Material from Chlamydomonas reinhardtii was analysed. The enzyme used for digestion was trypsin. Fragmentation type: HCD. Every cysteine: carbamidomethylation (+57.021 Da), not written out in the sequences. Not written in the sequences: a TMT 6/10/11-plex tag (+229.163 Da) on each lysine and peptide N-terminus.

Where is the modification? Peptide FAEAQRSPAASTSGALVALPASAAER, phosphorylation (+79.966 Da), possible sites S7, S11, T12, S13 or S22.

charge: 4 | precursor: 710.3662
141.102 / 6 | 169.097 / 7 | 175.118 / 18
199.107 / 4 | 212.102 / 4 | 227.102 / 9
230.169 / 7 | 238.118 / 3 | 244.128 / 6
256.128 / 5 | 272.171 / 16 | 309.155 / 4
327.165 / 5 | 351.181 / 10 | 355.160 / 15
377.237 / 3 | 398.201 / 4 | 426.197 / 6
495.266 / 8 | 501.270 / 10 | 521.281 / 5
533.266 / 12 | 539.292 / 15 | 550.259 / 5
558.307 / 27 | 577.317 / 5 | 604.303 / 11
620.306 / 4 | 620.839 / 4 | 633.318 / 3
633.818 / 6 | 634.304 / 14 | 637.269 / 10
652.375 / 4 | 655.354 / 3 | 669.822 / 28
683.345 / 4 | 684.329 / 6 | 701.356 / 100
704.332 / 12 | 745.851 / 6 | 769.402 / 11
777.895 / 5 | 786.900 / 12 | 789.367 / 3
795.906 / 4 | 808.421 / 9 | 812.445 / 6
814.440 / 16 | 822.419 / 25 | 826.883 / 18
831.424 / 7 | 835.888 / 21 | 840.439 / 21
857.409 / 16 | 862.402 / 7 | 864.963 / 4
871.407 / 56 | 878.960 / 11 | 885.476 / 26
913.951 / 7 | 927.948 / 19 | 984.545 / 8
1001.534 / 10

It sits on S7: FAEAQRS[+79.9663]PAASTSGALVALPASAAER. The fragment evidence, b7++ at 550.259, b9++ at 634.304 and b10++ at 669.822, agrees with S7 but not with S11. It is S7, and not T12, that fits b7++ at 550.259, b9++ at 634.304 and b10++ at 669.822. Localization to S7 is in line with b7++ at 550.259, b9++ at 634.304 and b10++ at 669.822; localization to S13 is not.

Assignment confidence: 99%
Identified fragments: 141.102 = PA-CO internal | 169.097 = PA internal | 175.118 = y1 | 230.169 = whole tag | 238.118 = PAS-H2O internal | 256.128 = PAS internal | 327.165 = PAAS internal | 351.181 = y7++ | 377.237 = b1 | 398.201 = PASAA internal | 501.270 = b7-H3PO4++ | 533.266 = y5 | 550.259 = b7++ | 577.317 = b3 | 604.303 = y6 | 620.839 = b10-H3PO4++ | 634.304 = b9++ | 669.822 = b10++ | 683.345 = y7-H2O | 684.329 = y7-NH3 | 701.356 = y7 | 704.332 = b11-H2O++ | 786.900 = b14-H3PO4++ | 814.440 = y8 | 822.419 = b15-H3PO4++ | 826.883 = b14-H2O++ | 835.888 = b14++ | 862.402 = b15-H2O++ | 871.407 = b15++ | 878.960 = b16-H3PO4++ | 885.476 = y9 | 927.948 = b16++ | 984.545 = y10 | 1001.534 = b7-H3PO4